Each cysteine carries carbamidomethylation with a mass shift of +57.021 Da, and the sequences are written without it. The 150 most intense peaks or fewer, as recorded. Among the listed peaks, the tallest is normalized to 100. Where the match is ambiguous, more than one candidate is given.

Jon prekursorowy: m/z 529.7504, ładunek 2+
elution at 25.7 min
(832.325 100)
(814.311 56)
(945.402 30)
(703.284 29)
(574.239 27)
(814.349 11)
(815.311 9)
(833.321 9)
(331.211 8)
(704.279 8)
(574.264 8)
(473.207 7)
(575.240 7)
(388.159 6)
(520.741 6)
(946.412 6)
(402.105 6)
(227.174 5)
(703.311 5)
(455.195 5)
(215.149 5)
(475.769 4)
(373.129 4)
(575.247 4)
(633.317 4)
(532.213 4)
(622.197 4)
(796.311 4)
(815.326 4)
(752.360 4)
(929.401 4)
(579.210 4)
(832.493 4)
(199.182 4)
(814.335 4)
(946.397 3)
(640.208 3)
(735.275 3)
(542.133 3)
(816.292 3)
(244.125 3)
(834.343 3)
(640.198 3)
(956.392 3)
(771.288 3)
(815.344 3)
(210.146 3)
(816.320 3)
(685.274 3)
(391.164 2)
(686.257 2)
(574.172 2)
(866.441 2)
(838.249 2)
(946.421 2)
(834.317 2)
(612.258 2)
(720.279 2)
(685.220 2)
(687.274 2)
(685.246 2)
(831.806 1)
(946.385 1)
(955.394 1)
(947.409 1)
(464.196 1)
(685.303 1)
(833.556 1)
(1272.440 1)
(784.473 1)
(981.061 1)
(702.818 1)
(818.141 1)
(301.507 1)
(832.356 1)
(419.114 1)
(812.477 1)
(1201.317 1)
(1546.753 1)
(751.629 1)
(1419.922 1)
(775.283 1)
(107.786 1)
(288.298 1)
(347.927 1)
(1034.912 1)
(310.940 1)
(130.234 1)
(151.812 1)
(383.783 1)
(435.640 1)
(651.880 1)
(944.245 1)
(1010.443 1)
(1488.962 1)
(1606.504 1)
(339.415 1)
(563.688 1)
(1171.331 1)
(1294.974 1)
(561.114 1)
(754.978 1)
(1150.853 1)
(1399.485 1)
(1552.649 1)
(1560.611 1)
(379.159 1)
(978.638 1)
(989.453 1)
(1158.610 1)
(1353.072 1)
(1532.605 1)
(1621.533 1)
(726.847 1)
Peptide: LLEEY[Phospho]GVR - 99%
Modifications: phosphorylation on Y5
Chemical formula: C44H72N11O17P
Share of listed intensity explained: 62%
Cleavages seen: 5 of 7
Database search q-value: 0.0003
Order not shown by the fragments: G6-R8
Matched peaks: 331.211 (y3), 574.239 (y4), 703.284 (y5), 832.325 (y6), 945.402 (y7), 473.207 (y7++), 227.174 (b2), 685.274 (y5-H2O), 686.257 (y5-NH3), 814.311 (y6-H2O), 464.196 (y7-H2O++), 199.182 (a2), 520.741 (p-H2O++), 575.240 (y4 isotope), 575.247 (y4 isotope), 815.311 (y6-H2O isotope), 833.321 (y6 isotope), 946.397 (y7 isotope), 946.412 (y7 isotope), 947.409 (y7 2nd isotope)

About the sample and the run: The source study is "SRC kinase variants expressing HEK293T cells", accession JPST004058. The sample analysed here came from Homo sapiens. The sample: strain: HEK293T; material: cell lysate; extract: TiO2 phosphopeptide enrichment. Digestion: trypsin.